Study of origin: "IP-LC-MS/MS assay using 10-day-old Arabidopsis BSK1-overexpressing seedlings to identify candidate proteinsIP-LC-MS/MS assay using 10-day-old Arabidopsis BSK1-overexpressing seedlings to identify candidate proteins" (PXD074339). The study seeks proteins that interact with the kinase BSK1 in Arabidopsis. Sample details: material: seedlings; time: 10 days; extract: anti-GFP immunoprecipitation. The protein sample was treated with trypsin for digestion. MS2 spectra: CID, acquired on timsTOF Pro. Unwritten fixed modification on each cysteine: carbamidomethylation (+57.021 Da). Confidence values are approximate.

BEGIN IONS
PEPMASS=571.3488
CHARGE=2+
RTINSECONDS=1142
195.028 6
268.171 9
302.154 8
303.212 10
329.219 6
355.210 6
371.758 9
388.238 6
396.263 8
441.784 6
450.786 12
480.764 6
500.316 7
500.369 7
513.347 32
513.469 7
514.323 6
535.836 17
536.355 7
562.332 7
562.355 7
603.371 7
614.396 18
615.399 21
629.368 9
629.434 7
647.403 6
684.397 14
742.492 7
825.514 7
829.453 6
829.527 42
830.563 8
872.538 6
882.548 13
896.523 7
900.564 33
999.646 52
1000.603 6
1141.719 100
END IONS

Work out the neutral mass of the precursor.
1140.683 Da, where the mass equals 2 times (m/z − 1.00728).

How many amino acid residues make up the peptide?
The peptide is 12 residues long.

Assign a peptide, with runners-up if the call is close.
AAVASKTPLGVK
Probability correct: 0.99

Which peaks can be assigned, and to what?
303.212 [y3], 513.347 [y5], 614.396 [y6], 742.492 [y7], 829.527 [y8], 900.564 [y9], 450.786 [y9++], 999.646 [y10], 500.316 [y10++], 535.836 [y11++], 629.368 [b7], 896.523 [b10], 882.548 [y9-H2O], 441.784 [y9-H2O++], 562.355 [p-H2O++], 268.171 [int PLG]

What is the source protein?
Adenylate kinase 4 (ADK1, O82514), residues 70 to 81; it is shared, with other genes numbering 2.